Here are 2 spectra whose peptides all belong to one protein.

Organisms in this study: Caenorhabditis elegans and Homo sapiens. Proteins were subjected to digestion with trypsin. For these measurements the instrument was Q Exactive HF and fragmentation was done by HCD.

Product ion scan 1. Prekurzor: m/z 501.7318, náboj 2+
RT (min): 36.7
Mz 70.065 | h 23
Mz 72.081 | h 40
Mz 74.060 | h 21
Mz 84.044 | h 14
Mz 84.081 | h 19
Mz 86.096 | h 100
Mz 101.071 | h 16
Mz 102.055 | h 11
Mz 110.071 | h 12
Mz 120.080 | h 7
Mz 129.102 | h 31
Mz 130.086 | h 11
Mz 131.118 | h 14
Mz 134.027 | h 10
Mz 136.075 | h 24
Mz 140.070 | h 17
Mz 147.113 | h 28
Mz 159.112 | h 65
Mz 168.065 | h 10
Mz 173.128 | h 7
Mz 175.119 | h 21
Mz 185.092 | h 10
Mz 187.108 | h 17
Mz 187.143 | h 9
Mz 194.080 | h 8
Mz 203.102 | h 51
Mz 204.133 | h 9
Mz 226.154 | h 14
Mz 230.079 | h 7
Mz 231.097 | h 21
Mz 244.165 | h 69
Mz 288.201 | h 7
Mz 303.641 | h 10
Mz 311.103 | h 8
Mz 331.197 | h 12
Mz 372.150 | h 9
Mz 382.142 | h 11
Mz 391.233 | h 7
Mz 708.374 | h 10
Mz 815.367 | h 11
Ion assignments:
* 147.113 = y1 +K
* 244.165 = y2 +P
* 391.233 = y3 +F
* 231.097 = b2 +TE
* 129.102 = y1-H2O
* 130.086 = y1-NH3
* 226.154 = y2-H2O
* 708.374 = y6-CH4SO
* 74.060 = a1
* 203.102 = a2
* 382.142 = int. YM(+15.99)A
* 70.065 = Imm-P
* 84.044 = Imm-E-H2O
* 84.081 = Imm-K-NH3
* 102.055 = Imm-E
* 120.080 = Imm-F
* 136.075 = Imm-Y
Matches:
- TEYM(+15.99)AFPK (firm, 99%)

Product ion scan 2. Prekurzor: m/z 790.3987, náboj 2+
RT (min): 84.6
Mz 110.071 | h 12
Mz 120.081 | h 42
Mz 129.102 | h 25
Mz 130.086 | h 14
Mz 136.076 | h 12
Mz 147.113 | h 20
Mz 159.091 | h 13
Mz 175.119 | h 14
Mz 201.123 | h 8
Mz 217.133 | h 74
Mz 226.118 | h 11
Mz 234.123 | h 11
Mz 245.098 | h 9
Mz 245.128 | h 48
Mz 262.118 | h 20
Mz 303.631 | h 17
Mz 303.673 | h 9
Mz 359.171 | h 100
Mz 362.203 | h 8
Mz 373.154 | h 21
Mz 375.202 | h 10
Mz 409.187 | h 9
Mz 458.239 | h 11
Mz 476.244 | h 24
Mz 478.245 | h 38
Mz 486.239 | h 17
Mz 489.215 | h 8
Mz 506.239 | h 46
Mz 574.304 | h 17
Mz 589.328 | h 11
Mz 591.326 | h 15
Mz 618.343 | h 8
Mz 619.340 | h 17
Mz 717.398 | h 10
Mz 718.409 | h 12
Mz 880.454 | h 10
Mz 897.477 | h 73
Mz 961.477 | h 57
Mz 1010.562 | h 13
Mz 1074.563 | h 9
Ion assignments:
* 147.113 = y1 +K
* 362.203 = y3 +TN
* 476.244 = y4 +N
* 589.328 = y5 +I
* 961.477 = y8 +PM(+15.99)Q
* 1074.563 = y9 +L
* 245.128 = b2 +PF
* 359.171 = b3 +N
* 506.239 = b4 +F
* 129.102 = y1-H2O
* 130.086 = y1-NH3
* 458.239 = y4-H2O
* 897.477 = y8-CH4SO
* 1010.562 = y9-CH4SO
* 489.215 = b4-NH3
* 217.133 = a2
* 478.245 = a4
* 234.123 = int. FN-CO
* 262.118 = int. FN
* 373.154 = int. PM(+15.99)Q
* 375.202 = int. NFL
* 409.187 = int. FNF
* 486.239 = int. LPM(+15.99)Q
* 120.081 = Imm-F
Matches:
- PFNFLPM(+15.99)QINTNK (firm, 99%)

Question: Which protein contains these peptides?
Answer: Pericentriolar material 1 protein (PCM1, Q15154, Homo sapiens).